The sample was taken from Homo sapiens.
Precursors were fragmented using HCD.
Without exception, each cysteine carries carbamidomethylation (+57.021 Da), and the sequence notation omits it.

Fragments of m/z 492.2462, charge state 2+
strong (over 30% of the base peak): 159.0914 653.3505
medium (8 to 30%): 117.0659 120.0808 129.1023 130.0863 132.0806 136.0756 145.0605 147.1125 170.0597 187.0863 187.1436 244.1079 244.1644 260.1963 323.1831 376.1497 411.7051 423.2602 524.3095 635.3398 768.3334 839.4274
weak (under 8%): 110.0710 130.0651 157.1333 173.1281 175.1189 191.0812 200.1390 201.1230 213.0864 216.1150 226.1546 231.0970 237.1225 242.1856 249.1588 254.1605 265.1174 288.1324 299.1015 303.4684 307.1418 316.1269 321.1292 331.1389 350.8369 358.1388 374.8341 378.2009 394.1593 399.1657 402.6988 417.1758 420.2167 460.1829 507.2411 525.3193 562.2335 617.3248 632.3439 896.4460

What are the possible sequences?
SGWETYLK - very high, 99%

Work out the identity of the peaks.
a2	117.0659
y1-H2O	129.1023
y1-NH3	130.0863
immonium Y	136.0756
b2	145.0605
y1	147.1125
immonium W	159.0914
int ET-H2O	213.0864
int GW-CO	216.1150
int ET	231.0970
int TY-CO	237.1225
y2-H2O	242.1856
int GW	244.1079
y2	260.1963
int TY	265.1174
int WE-CO	288.1324
int WE	316.1269
b3	331.1389
int ETY-H2O	376.1497
int TYL	378.2009
int ETY	394.1593
int WET-H2O	399.1657
y6-NH3++	411.7051
int WET	417.1758
y6++	420.2167
y3	423.2602
b4	460.1829
int ETYL	507.2411
y4	524.3095
y5-H2O	635.3398
y5	653.3505
y6	839.4274
y7	896.4460

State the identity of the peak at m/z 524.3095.
m/z 524.3095 is identified as y4, representing the last 4 residues (TYLK), charge 1+.